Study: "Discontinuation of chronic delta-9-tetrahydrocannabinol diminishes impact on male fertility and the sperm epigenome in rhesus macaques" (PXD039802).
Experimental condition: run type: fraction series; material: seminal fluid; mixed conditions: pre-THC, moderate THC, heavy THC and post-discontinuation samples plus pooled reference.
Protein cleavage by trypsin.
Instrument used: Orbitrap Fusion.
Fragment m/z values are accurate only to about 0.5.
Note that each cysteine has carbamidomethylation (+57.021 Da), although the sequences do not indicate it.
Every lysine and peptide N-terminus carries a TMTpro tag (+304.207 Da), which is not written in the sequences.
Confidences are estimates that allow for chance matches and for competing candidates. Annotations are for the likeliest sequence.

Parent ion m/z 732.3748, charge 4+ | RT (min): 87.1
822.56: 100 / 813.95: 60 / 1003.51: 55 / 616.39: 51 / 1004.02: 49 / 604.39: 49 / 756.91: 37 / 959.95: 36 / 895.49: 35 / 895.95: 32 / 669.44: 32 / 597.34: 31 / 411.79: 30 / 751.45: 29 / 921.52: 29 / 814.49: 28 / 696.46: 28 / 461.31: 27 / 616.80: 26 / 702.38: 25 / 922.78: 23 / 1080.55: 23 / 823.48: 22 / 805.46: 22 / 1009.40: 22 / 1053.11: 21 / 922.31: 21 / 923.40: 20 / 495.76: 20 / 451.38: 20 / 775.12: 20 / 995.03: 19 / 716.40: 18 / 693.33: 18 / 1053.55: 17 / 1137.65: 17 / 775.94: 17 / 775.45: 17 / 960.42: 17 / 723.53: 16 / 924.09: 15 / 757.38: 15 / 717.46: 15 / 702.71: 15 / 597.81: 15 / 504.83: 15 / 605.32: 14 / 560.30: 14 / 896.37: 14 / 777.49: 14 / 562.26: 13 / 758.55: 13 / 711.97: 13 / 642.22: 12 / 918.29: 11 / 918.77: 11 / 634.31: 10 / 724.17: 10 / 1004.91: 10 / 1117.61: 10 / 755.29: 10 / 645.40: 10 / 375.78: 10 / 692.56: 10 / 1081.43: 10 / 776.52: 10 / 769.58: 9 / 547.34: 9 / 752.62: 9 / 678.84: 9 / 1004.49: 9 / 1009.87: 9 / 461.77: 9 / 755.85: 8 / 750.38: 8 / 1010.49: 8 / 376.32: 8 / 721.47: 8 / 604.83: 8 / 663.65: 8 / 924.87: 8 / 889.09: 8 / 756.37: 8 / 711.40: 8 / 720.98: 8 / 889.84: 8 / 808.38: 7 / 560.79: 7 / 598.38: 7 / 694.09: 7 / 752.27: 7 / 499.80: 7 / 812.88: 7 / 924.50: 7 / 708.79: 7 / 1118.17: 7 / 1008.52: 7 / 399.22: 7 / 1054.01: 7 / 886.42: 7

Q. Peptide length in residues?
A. 20 residues.

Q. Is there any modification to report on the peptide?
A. No modifications to list.

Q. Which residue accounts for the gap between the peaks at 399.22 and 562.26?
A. A difference of 163.04 is observed; it matches tyrosine (Y), residue mass 163.06.

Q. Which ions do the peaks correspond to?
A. 399.22 y3 | 562.26 y4 | 693.33 y5 | 808.38 y6 | 1009.40 y8 | 1080.55 y9 | 756.91 y10^2 | 813.95 y11^2 | 895.49 y12^2 | 597.34 y12^3 | 959.95 y13^2 | 1003.51 y14^2 | 669.44 y14^3 | 1053.11 y15^2 | 376.32 b1 | 604.39 b3 | 751.45 b4 | 822.56 b5 | 411.79 b5^2 | 921.52 b6 | 1008.52 b7 | 1137.65 b8 | 924.09 b11^2 | 1117.61 b15^2 | 886.42 y12-18^2 | 752.27 b4 13C | 823.48 b5 13C | 1081.43 y9 13C

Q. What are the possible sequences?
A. ALDFAVSEYNKASNDMYHSR
Probability correct: 99%
Next best: none close

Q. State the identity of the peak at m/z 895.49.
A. The ion at m/z 895.49 is y12^2, corresponding to the last 12 residues (YNKASNDMYHSR), charge 2+.

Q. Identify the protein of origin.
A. Cystatin-C (CST3, O19092), residues 52 to 71.